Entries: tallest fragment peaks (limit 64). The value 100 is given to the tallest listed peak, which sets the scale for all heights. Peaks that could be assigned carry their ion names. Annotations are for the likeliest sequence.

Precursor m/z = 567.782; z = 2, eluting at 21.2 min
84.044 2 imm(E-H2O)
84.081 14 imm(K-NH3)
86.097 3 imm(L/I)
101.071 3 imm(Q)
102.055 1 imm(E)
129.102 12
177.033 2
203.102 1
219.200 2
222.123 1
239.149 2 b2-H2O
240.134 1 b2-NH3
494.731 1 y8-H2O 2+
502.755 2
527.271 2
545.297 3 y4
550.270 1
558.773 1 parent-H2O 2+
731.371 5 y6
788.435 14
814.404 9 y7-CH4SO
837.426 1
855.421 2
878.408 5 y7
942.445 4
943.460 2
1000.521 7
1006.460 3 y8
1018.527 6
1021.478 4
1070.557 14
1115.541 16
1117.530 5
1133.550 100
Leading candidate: KQM[+15.9949]GEQREL, 0.90
Modifications: oxidation on M3
Molecular formula: C45H79N15O17S
Cleavages seen: 4 of 8
Protein match: Purine nucleoside phosphorylase (PNP, P00491)
Location: 179-187
Organism: Homo sapiens
Precursor neutral mass: 1133.549 Da

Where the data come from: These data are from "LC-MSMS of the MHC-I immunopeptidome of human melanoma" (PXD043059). Taxonomy: Homo sapiens. Sample conditions: extract: MHC class I immunoprecipitated peptides. Prep note: protease digestion skipped. Data acquired on orbitrap.